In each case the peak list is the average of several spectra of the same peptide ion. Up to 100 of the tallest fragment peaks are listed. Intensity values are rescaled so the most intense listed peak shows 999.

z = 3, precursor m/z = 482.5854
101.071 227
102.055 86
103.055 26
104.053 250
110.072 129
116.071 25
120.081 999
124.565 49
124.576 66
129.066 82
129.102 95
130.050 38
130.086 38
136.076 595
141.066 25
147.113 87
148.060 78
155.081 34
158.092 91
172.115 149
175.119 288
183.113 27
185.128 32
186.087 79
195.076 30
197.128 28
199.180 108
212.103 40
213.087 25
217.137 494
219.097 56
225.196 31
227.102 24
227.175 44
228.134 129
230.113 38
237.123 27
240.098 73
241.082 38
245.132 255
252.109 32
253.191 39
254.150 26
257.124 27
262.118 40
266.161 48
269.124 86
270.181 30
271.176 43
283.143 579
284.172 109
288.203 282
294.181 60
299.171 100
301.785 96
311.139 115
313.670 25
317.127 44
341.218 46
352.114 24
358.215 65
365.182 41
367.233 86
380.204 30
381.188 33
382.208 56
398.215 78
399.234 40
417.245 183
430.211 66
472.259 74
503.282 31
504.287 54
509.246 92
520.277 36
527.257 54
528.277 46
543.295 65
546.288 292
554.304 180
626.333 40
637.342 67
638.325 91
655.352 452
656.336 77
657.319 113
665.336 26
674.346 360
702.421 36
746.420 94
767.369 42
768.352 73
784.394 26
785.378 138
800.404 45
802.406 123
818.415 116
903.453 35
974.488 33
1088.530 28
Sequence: MLINATQQEELR (confident, 99%)
Modifications: none | Molecular formula: C60H104N18O21S | Intensity explained: 37%
Identified fragments: 101.071 imm Q; 102.055 imm E; 104.053 imm M; 158.092 y1-NH3; 175.119 y1; 217.137 a2; 245.132 b2; 271.176 y2-NH3; 288.203 y2; 299.171 internal INA; 341.218 internal LIN; 358.215 b3; 399.234 y3-H2O; 417.245 y3; 472.259 b4; 528.277 y4-H2O; 543.295 b5; 546.288 y4; 626.333 b6-H2O; 656.336 y5-H2O; 657.319 y5-NH3; 674.346 y5; 784.394 y6-H2O; 785.378 y6-NH3; 802.406 y6; 903.453 y7; 974.488 y8; 1088.530 y9

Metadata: Origin (species): Escherichia coli. Precursor fragmentation: HCD.